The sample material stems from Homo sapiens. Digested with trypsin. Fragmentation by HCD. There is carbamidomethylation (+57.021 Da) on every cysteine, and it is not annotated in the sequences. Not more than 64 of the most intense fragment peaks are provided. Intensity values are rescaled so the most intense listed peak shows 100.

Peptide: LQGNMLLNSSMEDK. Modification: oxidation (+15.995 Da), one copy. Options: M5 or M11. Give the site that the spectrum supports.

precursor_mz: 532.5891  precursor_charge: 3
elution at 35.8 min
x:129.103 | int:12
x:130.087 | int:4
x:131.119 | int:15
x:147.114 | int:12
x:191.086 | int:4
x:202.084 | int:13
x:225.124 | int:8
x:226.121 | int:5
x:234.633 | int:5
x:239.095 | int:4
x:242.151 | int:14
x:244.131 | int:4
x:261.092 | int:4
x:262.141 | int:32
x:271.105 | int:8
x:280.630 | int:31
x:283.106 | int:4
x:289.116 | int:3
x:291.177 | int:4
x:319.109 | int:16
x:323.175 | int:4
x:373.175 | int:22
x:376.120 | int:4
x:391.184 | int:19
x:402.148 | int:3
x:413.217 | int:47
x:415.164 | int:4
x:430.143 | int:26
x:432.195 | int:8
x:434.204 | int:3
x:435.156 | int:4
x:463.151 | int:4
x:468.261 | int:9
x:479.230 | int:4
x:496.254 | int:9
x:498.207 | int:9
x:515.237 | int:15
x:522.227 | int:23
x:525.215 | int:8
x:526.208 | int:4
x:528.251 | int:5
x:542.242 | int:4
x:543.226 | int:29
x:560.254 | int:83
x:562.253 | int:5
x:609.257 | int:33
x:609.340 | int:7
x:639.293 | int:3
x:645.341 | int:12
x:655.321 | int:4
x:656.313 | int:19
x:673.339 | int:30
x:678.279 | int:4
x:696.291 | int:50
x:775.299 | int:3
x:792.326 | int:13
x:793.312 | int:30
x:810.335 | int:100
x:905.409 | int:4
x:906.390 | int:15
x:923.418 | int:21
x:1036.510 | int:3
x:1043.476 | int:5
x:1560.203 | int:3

site: M5 | peptide: LQGNM[Oxidation]LLNSSMEDK. Checked against b5 at 560.254, y6 at 696.291 and y7 at 810.335: M5 fits, no fit for M11.

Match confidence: high
Fragment ions: 129.103 y1-H2O; 130.087 y1-NH3; 147.114 y1; 202.084 int(NS); 225.124 b2-NH3; 242.151 b2; 244.131 y2-H2O; 261.092 int(ME); 262.141 y2; 271.105 int(NSS-H2O); 289.116 int(NSS); 319.109 int(GNM[Oxidation]); 373.175 y3-H2O; 376.120 int(MED); 391.184 y3; 413.217 b4; 432.195 int(GNM[Oxidation]L); 435.156 int(SSME); 463.151 int(SMED); 496.254 b5-CH4SO; 522.227 y4; 542.242 b5-H2O; 543.226 b5-NH3; 560.254 b5; 609.257 y5; 609.340 b6-CH4SO; 645.341 a6; 655.321 b6-H2O; 656.313 b6-NH3; 673.339 b6; 678.279 y6-H2O; 696.291 y6; 792.326 y7-H2O; 793.312 y7-NH3; 810.335 y7; 905.409 y8-H2O; 906.390 y8-NH3; 923.418 y8; 1036.510 y9